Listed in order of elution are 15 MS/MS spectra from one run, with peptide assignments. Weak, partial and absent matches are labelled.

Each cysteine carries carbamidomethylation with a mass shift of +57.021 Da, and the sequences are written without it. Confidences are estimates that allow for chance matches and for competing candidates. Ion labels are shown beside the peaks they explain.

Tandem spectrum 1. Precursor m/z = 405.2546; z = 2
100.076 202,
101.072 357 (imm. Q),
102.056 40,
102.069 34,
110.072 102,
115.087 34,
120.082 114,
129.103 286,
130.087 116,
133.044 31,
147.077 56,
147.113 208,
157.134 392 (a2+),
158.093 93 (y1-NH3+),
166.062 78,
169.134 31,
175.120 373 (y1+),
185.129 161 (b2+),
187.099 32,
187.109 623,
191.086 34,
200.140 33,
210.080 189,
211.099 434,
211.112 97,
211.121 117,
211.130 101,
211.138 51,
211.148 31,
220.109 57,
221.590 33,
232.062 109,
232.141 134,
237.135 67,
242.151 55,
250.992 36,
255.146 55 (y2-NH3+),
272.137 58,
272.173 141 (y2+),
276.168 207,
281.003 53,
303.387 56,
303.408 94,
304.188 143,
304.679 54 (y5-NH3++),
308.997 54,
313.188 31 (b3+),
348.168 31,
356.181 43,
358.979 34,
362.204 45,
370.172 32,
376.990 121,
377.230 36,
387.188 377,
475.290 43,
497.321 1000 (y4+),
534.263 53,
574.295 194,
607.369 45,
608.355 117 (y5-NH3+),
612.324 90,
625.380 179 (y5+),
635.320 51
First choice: ALQPKPR 0.40
Measured neutral mass: 808.495 Da

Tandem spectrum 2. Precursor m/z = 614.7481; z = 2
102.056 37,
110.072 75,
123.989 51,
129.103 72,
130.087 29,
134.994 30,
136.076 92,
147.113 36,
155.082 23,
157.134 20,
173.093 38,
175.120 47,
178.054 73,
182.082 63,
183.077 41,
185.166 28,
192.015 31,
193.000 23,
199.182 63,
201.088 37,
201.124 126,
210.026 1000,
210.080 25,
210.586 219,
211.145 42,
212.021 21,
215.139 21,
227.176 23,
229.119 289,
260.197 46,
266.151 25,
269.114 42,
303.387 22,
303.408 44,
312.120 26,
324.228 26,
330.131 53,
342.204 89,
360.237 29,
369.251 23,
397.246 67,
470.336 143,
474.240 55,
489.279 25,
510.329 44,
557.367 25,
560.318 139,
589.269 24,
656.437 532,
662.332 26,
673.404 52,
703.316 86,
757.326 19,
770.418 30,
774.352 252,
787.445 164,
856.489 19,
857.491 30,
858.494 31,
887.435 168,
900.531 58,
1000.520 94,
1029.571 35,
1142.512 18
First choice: no peptide assigned
Measured neutral mass: 1227.482 Da
Several fragments fit a peptide of similar m/z: VEIIANDQGNR, 2+, precursor 614.82. Ions: y1+ 175.120, b2+ 229.119, b3+ 342.204, y4+ 474.240, y5+ 589.269, y6+ 703.316, y7+ 774.352, y8+ 887.435, y9+ 1000.520

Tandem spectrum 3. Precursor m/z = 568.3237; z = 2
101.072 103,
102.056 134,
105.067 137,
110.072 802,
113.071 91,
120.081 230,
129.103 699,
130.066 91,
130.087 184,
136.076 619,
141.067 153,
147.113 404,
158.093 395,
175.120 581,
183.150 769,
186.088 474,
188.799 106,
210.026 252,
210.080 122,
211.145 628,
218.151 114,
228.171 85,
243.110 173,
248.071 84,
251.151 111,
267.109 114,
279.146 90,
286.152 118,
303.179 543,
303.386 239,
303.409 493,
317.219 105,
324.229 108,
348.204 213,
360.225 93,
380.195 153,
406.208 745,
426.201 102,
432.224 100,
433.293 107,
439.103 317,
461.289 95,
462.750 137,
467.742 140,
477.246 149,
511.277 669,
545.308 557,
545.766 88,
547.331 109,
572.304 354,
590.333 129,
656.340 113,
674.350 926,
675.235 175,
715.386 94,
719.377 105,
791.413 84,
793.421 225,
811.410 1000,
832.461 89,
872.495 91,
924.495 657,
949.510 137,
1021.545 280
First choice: no reliable match
Measured neutral mass: 1134.633 Da

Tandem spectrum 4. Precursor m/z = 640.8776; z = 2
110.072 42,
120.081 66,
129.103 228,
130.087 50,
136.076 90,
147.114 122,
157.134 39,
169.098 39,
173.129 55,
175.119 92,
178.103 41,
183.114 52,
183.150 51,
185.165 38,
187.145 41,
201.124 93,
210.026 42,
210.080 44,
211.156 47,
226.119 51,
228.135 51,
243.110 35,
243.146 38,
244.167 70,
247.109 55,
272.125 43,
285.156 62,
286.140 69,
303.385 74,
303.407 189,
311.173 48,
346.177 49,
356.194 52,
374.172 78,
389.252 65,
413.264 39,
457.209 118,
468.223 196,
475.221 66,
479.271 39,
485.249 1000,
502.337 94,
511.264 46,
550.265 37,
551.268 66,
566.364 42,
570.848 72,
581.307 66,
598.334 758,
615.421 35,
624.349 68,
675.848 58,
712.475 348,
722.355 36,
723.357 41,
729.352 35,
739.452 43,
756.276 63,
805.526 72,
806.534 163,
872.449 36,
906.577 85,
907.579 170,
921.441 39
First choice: no peptide assigned
Measured neutral mass: 1279.741 Da

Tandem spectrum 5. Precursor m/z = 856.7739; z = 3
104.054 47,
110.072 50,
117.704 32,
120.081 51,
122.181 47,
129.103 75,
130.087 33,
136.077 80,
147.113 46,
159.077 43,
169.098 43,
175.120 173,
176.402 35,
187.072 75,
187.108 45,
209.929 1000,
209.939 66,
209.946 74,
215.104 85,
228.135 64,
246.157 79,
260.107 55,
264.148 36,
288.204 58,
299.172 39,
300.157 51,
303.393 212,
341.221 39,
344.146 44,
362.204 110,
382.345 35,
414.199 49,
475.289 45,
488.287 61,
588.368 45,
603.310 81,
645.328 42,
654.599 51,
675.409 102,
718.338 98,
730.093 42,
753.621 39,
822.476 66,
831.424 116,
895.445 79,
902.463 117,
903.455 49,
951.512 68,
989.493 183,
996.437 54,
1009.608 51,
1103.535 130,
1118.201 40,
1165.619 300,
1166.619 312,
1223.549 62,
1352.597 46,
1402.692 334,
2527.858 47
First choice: unassigned
Measured neutral mass: 2567.300 Da

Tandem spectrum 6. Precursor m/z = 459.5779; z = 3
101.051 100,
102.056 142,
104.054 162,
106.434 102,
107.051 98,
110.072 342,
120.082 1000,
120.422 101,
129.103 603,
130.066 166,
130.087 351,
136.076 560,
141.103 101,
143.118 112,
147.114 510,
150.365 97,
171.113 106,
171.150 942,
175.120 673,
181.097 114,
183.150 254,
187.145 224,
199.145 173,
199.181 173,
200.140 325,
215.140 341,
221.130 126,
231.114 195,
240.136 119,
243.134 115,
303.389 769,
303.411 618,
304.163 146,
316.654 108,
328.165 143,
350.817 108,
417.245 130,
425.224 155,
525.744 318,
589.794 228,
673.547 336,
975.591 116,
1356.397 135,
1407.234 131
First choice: not identified
Measured neutral mass: 1375.712 Da

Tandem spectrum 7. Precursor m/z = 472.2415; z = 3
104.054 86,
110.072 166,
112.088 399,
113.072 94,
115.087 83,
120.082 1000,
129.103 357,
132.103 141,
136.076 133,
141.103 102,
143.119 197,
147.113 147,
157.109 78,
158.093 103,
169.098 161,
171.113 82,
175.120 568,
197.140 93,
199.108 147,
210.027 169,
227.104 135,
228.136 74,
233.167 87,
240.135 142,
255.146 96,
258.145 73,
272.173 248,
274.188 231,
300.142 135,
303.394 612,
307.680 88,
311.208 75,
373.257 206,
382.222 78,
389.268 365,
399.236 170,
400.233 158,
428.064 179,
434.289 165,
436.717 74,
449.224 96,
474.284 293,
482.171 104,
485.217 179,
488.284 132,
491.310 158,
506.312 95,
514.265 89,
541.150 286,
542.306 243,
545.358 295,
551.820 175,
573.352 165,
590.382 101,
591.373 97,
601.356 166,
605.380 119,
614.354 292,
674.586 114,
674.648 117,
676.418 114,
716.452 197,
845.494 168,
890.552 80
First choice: no peptide assigned
Measured neutral mass: 1413.703 Da

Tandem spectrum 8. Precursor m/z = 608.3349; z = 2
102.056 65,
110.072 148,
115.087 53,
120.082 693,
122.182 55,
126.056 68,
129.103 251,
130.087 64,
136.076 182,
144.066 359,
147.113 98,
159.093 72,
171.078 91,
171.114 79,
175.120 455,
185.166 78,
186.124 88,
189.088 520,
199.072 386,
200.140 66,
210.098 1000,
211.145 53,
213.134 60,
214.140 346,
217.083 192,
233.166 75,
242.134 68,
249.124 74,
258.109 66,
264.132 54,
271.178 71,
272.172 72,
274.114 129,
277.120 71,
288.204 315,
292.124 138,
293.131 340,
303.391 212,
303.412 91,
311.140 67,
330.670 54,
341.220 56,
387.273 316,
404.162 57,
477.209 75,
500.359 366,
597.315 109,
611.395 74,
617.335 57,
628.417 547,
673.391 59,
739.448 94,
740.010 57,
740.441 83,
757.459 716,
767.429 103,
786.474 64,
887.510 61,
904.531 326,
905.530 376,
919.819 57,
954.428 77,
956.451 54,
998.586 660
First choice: unassigned
Measured neutral mass: 1214.655 Da

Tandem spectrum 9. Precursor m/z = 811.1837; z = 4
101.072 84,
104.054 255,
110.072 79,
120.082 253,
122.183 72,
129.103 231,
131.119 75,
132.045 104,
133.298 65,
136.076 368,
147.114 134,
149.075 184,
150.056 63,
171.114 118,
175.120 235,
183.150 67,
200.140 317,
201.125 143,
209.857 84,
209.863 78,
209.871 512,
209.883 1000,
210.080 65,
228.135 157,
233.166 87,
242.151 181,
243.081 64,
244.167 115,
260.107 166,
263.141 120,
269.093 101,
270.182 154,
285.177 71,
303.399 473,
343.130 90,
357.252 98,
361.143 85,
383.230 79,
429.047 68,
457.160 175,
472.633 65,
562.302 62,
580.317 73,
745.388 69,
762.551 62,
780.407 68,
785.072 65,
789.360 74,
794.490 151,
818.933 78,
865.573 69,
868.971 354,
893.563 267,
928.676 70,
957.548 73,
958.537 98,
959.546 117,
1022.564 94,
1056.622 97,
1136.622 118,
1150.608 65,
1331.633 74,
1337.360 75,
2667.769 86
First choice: unassigned
Measured neutral mass: 3240.706 Da

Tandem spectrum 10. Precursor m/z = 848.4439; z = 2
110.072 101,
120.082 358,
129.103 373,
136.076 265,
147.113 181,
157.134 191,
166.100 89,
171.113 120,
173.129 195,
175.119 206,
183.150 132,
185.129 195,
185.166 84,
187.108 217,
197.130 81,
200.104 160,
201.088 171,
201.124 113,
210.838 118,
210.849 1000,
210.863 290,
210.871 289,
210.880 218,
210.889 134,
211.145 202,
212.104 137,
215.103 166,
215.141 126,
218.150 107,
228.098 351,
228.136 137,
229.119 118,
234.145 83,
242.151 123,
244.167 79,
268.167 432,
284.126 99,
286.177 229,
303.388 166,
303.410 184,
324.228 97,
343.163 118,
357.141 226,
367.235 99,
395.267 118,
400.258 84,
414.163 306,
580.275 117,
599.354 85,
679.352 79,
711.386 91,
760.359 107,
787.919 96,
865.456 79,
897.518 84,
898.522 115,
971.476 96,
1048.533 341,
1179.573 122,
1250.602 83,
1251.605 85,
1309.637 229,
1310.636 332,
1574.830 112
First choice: none found
Measured neutral mass: 1694.873 Da

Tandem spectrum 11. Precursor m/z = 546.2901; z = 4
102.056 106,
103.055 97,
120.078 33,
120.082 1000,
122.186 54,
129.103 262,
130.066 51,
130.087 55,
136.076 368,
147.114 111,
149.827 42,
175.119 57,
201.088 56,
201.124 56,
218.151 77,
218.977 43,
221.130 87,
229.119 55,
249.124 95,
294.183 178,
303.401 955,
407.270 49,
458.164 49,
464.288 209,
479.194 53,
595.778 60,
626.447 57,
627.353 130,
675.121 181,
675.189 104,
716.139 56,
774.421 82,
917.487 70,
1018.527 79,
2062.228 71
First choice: no reliable match
Measured neutral mass: 2181.131 Da

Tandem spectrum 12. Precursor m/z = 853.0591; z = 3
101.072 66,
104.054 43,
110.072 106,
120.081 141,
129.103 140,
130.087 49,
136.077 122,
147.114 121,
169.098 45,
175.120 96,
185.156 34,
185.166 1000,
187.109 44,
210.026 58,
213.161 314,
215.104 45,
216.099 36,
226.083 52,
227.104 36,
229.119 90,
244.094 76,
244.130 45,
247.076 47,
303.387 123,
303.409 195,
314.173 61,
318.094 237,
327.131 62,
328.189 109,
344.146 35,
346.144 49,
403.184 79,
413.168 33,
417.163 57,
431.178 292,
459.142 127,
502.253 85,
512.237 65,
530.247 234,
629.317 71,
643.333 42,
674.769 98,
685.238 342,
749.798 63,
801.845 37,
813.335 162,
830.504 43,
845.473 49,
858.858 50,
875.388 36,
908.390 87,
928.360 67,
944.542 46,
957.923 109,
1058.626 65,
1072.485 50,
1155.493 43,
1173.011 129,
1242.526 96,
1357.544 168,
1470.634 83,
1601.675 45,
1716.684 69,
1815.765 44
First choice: none found
Measured neutral mass: 2556.155 Da

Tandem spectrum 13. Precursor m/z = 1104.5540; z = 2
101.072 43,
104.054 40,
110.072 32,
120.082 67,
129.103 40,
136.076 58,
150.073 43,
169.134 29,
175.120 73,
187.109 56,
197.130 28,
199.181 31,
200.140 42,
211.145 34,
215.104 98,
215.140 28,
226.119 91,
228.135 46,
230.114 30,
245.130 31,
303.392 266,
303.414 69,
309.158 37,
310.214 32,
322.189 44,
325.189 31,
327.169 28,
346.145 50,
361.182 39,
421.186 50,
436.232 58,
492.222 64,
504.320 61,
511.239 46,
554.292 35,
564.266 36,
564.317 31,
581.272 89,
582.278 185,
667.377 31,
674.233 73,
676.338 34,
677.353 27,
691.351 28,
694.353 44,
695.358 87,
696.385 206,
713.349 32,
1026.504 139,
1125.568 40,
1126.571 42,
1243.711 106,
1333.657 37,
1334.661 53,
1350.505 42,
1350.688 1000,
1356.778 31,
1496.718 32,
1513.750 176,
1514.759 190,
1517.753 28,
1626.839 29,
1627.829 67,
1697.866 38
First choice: unidentified
Measured neutral mass: 2207.093 Da

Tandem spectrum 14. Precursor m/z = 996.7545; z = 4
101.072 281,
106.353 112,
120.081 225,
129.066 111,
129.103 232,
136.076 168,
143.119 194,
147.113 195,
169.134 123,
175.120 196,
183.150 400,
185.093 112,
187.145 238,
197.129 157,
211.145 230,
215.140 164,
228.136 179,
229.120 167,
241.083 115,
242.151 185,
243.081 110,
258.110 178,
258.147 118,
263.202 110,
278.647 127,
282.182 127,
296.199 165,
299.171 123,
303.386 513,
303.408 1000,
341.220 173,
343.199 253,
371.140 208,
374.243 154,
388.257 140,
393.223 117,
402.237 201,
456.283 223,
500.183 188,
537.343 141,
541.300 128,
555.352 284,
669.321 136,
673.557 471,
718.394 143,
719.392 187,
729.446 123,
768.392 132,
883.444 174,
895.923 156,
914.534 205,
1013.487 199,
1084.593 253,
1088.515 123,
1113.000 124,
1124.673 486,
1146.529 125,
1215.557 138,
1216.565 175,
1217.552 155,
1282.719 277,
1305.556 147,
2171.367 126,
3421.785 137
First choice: no peptide assigned
Measured neutral mass: 3982.989 Da

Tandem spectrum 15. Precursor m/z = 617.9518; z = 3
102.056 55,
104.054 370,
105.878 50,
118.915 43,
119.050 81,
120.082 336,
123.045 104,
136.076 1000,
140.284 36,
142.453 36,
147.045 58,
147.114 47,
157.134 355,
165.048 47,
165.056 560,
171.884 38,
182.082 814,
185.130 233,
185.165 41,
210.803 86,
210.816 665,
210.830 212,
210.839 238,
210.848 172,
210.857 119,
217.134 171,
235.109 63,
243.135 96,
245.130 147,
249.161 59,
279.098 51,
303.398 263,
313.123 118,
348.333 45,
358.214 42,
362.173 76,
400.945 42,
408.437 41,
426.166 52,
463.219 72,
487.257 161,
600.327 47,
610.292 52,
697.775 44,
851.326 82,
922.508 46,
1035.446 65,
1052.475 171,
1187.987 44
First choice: none found
Measured neutral mass: 1850.834 Da

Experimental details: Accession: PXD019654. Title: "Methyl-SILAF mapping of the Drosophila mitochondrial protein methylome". This one is from Drosophila melanogaster. Protease: trypsin. Fragmentation = HCD.